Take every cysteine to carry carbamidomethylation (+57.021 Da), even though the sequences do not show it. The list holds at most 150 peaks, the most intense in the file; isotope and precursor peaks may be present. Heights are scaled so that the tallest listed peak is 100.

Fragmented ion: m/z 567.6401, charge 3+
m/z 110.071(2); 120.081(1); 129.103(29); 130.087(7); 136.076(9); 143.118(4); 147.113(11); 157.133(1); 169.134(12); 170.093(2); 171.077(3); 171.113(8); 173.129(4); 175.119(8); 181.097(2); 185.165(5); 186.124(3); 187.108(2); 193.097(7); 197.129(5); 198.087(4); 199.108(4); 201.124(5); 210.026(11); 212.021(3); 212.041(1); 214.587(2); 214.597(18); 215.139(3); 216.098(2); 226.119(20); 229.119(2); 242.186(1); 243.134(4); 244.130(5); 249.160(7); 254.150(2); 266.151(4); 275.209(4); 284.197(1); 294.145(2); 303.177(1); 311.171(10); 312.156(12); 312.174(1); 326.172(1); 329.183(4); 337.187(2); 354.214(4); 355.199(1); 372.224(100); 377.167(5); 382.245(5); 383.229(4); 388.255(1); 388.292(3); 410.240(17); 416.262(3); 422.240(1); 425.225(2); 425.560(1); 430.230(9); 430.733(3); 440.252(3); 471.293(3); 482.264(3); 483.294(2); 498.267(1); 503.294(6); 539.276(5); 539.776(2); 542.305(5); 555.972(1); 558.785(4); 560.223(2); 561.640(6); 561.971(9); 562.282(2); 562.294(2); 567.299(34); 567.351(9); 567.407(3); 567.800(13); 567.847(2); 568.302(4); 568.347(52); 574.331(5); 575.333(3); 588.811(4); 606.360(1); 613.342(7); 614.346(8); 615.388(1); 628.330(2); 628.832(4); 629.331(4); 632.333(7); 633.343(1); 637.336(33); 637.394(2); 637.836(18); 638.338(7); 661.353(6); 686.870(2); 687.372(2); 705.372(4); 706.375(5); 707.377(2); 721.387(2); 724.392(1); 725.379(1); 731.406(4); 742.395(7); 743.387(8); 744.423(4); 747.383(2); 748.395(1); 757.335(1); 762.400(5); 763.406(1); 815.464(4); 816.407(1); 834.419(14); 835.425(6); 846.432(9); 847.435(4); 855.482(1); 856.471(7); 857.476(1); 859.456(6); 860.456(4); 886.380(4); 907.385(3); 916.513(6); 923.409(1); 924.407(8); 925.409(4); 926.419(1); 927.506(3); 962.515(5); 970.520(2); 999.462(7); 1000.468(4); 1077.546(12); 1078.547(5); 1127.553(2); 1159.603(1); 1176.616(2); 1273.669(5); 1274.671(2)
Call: QSLVPVDKSDDELKK (prob. 99%)
Molecular formula: C73H125N19O27
Theoretical neutral mass: 1699.8992 Da
Mass error: -0.4 ppm
Share of listed intensity explained: 30%
Protein match: FAST kinase domain-containing protein 2, mitochondrial (FASTKD2, Q9NYY8)
Position in protein: 118-132
Measured neutral mass: 1699.898 Da
Peaks accounted for: 637.336 (y11++); 129.103 (y1-H2O); 637.836 (y11++ isotope); 410.240 (b4-H2O); 834.419 (y7); 1077.546 (y9); 312.156 (b3-NH3); 147.113 (y1); 311.171 (b3-H2O); 430.230 (internal-VDKS); 561.971 (p-NH3+++); 614.346 (y5-H2O); 638.338 (y11++ 2nd isotope); 130.087 (y1-NH3); 835.425 (y7 isotope); 561.640 (p-H2O+++); 539.276 (y9++); 1078.547 (y9 isotope); 962.515 (y8); 1273.669 (y11); 588.811 (y10++); 275.209 (y2); 329.183 (b3); 198.087 (b2-H2O); 440.252 (internal-PVDK); 388.292 (y3); 747.383 (y6); 216.098 (b2); 1274.671 (y11 isotope); 687.372 (y12++ isotope); 1176.616 (y10); 721.387 (b7-H2O); 628.330 (y11-H2O++); 686.870 (y12++); 539.776 (y9++ isotope); 816.407 (y7-H2O); 312.174 (b3-H2O isotope); 606.360 (b6-H2O)

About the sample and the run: Sample details: material: SDS-PAGE gel band of immunoprecipitate; treatment: immunoprecipitation with monoclonal antibody; extract: antibody pull-down, in-gel digest. enzyme=trypsin. Fragmentation = HCD.